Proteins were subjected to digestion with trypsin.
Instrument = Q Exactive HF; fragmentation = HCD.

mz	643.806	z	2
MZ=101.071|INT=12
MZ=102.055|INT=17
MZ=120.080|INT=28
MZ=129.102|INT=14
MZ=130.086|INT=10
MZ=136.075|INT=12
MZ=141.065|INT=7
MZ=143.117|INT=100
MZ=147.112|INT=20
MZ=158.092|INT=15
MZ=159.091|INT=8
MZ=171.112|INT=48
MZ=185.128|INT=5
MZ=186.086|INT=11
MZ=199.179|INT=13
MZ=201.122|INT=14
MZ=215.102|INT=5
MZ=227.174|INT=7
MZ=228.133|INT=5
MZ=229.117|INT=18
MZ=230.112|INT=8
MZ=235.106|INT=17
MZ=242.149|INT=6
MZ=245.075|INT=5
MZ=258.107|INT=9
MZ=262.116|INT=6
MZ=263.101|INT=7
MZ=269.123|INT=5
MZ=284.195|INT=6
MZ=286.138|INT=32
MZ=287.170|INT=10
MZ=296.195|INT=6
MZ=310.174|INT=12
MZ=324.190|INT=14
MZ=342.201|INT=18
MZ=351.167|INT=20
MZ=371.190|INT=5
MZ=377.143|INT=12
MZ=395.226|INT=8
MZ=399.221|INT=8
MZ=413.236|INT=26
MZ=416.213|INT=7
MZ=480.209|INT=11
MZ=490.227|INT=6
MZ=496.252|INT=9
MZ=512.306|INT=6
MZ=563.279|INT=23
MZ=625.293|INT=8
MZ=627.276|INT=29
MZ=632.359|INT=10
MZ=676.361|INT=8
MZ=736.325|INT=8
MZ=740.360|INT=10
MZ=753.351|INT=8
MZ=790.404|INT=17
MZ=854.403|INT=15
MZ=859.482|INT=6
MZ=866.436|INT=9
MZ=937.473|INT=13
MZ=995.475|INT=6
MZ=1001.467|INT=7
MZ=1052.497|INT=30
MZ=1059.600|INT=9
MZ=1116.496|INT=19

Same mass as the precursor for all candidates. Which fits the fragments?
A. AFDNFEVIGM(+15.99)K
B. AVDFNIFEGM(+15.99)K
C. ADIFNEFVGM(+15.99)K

Candidate B: AVDFNIFEGM(+15.99)K.

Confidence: 99%
Marked peaks: 143.117 a2; 171.112 b2; 286.138 b3; 1052.497 y9-CH4SO; 627.276 y5; 120.080 imm F; 563.279 y5-CH4SO; 351.167 y3; 147.112 y1; 1116.496 y9; 790.404 y7-CH4SO; 102.055 imm E; 854.403 y7; 129.102 y1-H2O; 937.473 y8-CH4SO; 377.143 int. DFN; 480.209 y4; 287.170 y3-CH4SO; 740.360 y6; 130.086 y1-NH3; 676.361 y6-CH4SO; 416.213 y4-CH4SO; 1001.467 y8; 490.227 int. DFNI